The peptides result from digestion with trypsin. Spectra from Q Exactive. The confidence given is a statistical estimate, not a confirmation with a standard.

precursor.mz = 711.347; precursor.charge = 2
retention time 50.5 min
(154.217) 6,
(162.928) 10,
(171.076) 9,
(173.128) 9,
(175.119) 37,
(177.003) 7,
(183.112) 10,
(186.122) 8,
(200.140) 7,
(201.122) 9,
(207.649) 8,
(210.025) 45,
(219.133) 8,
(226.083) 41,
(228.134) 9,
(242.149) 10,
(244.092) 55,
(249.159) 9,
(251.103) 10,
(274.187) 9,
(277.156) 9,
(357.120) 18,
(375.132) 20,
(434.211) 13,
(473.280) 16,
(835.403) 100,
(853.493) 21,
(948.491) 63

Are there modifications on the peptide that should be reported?
Yes, the following: carbamidomethylation on C10.

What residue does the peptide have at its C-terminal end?
R, that is, arginine.

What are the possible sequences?
ENMVLTTAQC[+57.0215]VR
Confidence in the match: very high

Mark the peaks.
175.119 (y1) | 274.187 (y2) | 835.403 (y7) | 948.491 (y8) | 244.092 (b2) | 375.132 (b3) | 226.083 (b2-18) | 357.120 (b3-18)

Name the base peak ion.
You are looking at y7 at m/z 835.403, which corresponds to the last 7 residues (TTAQCVR), charge 1+.

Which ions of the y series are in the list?
y1, y2, y7 and y8.

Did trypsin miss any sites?
No.